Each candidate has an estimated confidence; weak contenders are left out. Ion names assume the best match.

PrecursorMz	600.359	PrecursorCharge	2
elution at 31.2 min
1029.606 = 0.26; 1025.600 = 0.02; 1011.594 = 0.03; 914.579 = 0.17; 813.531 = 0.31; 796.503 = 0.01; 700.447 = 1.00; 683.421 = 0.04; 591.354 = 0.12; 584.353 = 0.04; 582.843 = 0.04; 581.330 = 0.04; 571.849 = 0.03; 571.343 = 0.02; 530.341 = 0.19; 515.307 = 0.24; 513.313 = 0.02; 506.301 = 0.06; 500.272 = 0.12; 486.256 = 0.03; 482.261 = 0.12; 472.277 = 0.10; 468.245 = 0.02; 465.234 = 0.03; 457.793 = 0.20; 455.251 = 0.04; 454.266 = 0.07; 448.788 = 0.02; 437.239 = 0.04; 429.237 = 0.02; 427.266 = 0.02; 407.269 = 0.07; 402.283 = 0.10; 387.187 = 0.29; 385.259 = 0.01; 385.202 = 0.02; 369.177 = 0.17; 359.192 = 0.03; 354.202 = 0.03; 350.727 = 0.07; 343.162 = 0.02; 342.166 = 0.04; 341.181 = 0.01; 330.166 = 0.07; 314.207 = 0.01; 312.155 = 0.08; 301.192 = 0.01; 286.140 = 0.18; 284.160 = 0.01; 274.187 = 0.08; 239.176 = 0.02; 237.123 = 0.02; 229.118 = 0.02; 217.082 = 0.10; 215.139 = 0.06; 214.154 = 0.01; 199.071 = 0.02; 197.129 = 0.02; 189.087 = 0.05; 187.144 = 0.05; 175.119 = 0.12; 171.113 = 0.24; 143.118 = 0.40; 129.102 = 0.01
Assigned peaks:
175.119	y1
274.187	y2
402.283	y3
530.341	y4
301.192	y5(2+)
700.447	y6
350.727	y6(2+)
813.531	y7
407.269	y7(2+)
914.579	y8
457.793	y8(2+)
1029.606	y9
515.307	y9(2+)
571.849	y10(2+)
171.113	b2
286.140	b3
387.187	b4
500.272	b5
1025.600	b10
385.259	y3-17
584.353	y5-17
683.421	y6-17
796.503	y7-17
448.788	y8-18(2+)
1011.594	y9-18
506.301	y9-18(2+)
369.177	b4-18
482.261	b5-18
581.330	b6-18
455.251	b9-17(2+)
143.118	a2
359.192	a4
472.277	a5
591.354	parent-18(2+)
187.144	TL-28 internal
189.087	DT-28 internal
197.129	TL-18 internal
199.071	DT-18 internal
215.139	TL internal
217.082	DT internal
229.118	LD internal
312.155	LDT-18 internal
314.207	TLV internal
330.166	LDT internal
427.266	VAQK internal
429.237	DTLV internal
Assignment: GLDTLVAQKVR
Confidence: 0.99
Not ruled out: none in contention
Formula: C52H94N16O16
Monoisotopic mass: 1198.7034 Da
Cleavages seen: 10 of 10
Neutral mass: 1198.703 Da

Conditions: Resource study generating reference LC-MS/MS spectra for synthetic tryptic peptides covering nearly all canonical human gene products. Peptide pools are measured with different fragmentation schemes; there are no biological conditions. Conditions of this sample: run type: standard. The technique used to fragment the peptides was HCD. Material: synthetic peptides.